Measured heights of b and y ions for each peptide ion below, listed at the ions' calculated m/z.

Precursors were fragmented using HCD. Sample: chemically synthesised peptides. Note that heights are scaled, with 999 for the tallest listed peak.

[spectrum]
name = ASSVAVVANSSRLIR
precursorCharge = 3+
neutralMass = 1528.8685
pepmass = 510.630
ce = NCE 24
#MZ	norm. int.	Ion
159.076	74	b(2)
175.119	21	y(1)
246.108	19	b(3)
345.177	39	b(4)
366.230	22	y(6)^2+
416.214	26	b(5)
423.251	58	y(7)^2+
458.770	120	y(8)^2+
508.304	345	y(9)^2+
515.282	15	b(6)
557.838	447	y(10)^2+
593.357	999	y(11)^2+
621.844	5	b(13)^2+
642.891	188	y(12)^2+
686.407	381	y(13)^2+
729.923	72	y(14)^2+

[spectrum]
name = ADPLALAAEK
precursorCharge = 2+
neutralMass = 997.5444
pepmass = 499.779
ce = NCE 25
#MZ	norm. int.	Ion
147.113	8	y(1)
187.071	50	b(2)
276.155	4	y(2)
284.124	14	b(3)
347.193	7	y(3)
358.221	1	y(7)^2+
397.208	10	b(4)
406.747	999	y(8)^2+
418.230	19	y(4)
464.261	15	y(9)^2+
468.245	12	b(5)
531.314	35	y(5)
581.329	5	b(6)
602.351	127	y(6)
652.366	2	b(7)
715.435	46	y(7)
723.404	1	b(8)
812.488	113	y(8)
852.446	1	b(9)
927.515	3	y(9)

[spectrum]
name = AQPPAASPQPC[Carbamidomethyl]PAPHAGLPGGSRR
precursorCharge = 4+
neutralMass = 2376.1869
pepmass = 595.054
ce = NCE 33
#MZ	norm. int.	Ion
175.119	77	y(1)
200.103	252	b(2)
267.156	7	y(8)^3+
297.156	14	b(3)
315.178	29	y(6)^2+
336.521	17	y(10)^3+
368.872	153	y(11)^3+
394.208	6	b(4)
400.230	21	y(8)^2+
424.902	62	y(13)^3+
435.749	60	y(9)^2+
478.246	21	y(14)^3+
504.278	63	y(10)^2+
510.597	192	y(15)^3+
532.295	6	y(5)
536.283	15	b(6)
552.805	553	y(11)^2+
585.634	41	y(17)^3+
588.323	66	y(12)^2+
614.644	26	y(18)^3+
623.315	22	b(7)
629.348	61	y(6)
636.850	999	y(13)^2+
694.353	75	y(21)^3+
716.865	79	y(14)^2+
726.704	296	y(22)^3+
765.391	689	y(15)^2+
799.453	12	y(8)
829.421	14	y(16)^2+
848.426	8	b(9)
870.490	14	y(9)
877.947	111	y(17)^2+
921.463	37	y(18)^2+
956.982	36	y(19)^2+
992.500	30	y(20)^2+
1041.026	18	y(21)^2+
1104.602	9	y(11)

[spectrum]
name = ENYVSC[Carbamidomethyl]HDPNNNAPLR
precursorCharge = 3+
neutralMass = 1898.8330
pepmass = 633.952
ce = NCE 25
#MZ	norm. int.	Ion
175.119	13	y(1)
193.132	7	y(3)^2+
244.093	158	b(2)
342.693	15	y(6)^2+
385.256	242	y(3)
407.156	119	b(3)
448.241	124	y(8)^2+
456.293	167	y(4)
505.754	10	y(9)^2+
506.225	17	b(4)
570.336	133	y(5)
574.284	83	y(10)^2+
608.738	15	b(10)^2+
654.299	130	y(11)^2+
665.759	10	b(11)^2+
684.379	111	y(6)
697.815	999	y(12)^2+
747.349	444	y(13)^2+
798.422	16	y(7)
828.881	413	y(14)^2+
885.902	33	y(15)^2+
895.474	111	y(8)
1005.373	29	b(8)
1010.501	36	y(9)

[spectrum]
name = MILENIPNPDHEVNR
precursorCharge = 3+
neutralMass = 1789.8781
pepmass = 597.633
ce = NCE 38
#MZ	norm. int.	Ion
175.119	144	y(1)
245.132	394	b(2)
289.162	57	y(2)
327.670	130	y(5)^2+
358.216	32	b(3)
385.183	40	y(6)^2+
388.230	148	y(3)
433.709	337	y(7)^2+
490.731	105	y(8)^2+
517.273	118	y(4)
539.257	285	y(9)^2+
595.799	19	y(10)^2+
601.301	13	b(5)
654.332	864	y(5)
769.359	93	y(6)
866.411	672	y(7)
980.454	120	y(8)
1077.507	999	y(9)
1190.591	13	y(10)

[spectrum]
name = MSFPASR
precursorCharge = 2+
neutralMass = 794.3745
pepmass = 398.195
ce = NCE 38
#MZ	norm. int.	Ion
175.119	259	y(1)
215.624	278	y(4)^2+
219.080	105	b(2)
262.151	71	y(2)
289.158	13	y(5)^2+
333.188	180	y(3)
430.241	999	y(4)
577.309	229	y(5)
664.341	429	y(6)

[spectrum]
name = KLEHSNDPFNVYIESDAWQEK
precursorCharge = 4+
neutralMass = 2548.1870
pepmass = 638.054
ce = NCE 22
#MZ	norm. int.	Ion
147.113	18	y(1)
276.155	25	y(2)
295.650	5	y(4)^2+
331.169	9	y(5)^2+
388.682	7	y(6)^2+
394.856	22	b(10)^3+
404.214	48	y(3)
412.698	24	b(7)^2+
427.879	47	b(11)^3+
432.198	28	y(7)^2+
461.225	13	b(8)^2+
482.233	80	b(12)^3+
496.720	23	y(8)^2+
508.288	4	b(4)
519.928	53	b(13)^3+
534.759	35	b(9)^2+
553.262	55	y(9)^2+
562.942	39	b(14)^3+
590.293	104	y(4)
591.781	315	b(10)^2+
591.953	16	b(15)^3+
595.320	2	b(5)
630.295	6	b(16)^3+
634.793	30	y(10)^2+
641.315	999	b(11)^2+
653.974	5	b(17)^3+
661.330	94	y(5)
709.363	29	b(6)
716.001	5	b(18)^3+
722.846	606	b(12)^2+
776.357	100	y(6)
779.388	188	b(13)^2+
824.390	19	b(7)
843.910	87	b(14)^2+
863.389	234	y(7)
887.426	9	b(15)^2+
921.442	3	b(8)
944.939	44	b(16)^2+
980.458	48	b(17)^2+
992.432	251	y(8)
1068.511	4	b(9)
1073.497	8	b(18)^2+
1105.516	127	y(9)
1182.554	5	b(10)
1268.579	24	y(10)
1281.622	6	b(11)
1444.686	2	b(12)

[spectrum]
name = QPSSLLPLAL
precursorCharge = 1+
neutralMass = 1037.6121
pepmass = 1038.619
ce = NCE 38
#MZ	norm. int.	Ion
132.102	94	y(1)
203.139	351	y(2)
226.119	427	b(2)
313.151	312	b(3)
316.223	154	y(3)
400.183	311	b(4)
413.276	999	y(4)
513.267	591	b(5)
526.360	162	y(5)
626.351	314	b(6)
907.525	122	b(9)

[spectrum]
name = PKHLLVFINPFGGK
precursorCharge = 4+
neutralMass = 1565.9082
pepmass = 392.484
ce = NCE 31
#MZ	norm. int.	Ion
147.113	214	y(1)
204.134	220	y(2)
226.155	65	b(2)
238.653	12	b(4)^2+
253.142	589	y(5)^2+
261.156	999	y(3)
295.195	37	b(5)^2+
344.729	211	b(6)^2+
363.214	24	b(3)
408.224	775	y(4)
418.263	530	b(7)^2+
474.805	165	b(8)^2+
476.298	92	b(4)
505.277	766	y(5)
531.827	120	b(9)^2+
589.382	144	b(5)
688.450	252	b(6)
835.519	305	b(7)
948.603	38	b(8)